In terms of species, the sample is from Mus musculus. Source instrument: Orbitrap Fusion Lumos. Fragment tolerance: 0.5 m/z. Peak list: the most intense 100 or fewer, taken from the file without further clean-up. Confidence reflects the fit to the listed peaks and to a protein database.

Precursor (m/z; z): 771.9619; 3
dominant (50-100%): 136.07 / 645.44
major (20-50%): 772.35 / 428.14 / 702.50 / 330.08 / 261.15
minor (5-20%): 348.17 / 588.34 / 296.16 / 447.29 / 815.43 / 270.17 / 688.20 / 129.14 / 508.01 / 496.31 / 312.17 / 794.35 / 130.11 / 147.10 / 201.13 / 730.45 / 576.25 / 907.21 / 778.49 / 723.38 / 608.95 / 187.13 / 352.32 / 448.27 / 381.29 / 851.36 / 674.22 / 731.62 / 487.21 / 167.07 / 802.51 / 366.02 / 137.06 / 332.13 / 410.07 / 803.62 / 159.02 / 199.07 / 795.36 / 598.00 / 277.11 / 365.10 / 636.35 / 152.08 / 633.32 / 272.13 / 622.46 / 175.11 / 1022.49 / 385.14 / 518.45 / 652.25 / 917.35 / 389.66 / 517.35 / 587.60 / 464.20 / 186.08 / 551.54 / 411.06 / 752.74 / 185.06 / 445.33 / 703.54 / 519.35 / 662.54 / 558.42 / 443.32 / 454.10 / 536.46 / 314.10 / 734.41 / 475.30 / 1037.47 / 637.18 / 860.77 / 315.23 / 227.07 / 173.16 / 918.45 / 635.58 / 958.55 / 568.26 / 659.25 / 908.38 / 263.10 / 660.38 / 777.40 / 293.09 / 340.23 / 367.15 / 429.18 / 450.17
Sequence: SPESLS[Phospho]S[Phospho]PAM[Oxidation]EDLAM[Oxidation]EWGGK [40%] / SPES[Phospho]LSS[Phospho]PAM[Oxidation]EDLAM[Oxidation]EWGGK [25%] / S[Phospho]PESLSS[Phospho]PAM[Oxidation]EDLAM[Oxidation]EWGGK [15%] / SPES[Phospho]LS[Phospho]SPAM[Oxidation]EDLAM[Oxidation]EWGGK [10%]
Same sequence; the site is what is uncertain.
From protein: Microtubule-associated protein 1A (Map1a, Q9QYR6) | Organism: Mus musculus | Observed mass: 2312.864 Da
Explained peaks, taking the likeliest candidate:
- y1 +K, 147.10
- y3 +GG, 261.15
- y4 +W, 447.29
- y5 +E, 576.25
- y6 +M[Oxidation], 723.38
- y7 +A, 794.35
- y9 +DL, 1022.49
- b2 +SP, 185.06
- b3 +E, 314.10
- y1-H2O, 129.14
- y2-H2O, 186.08
- y2-NH3, 187.13
- y7-NH3, 777.40
- b2-H2O, 167.07
- b3-H2O, 296.16
- b11-H3PO4++, 598.00
- b15-H2O++, 860.77
- immonium W, 159.02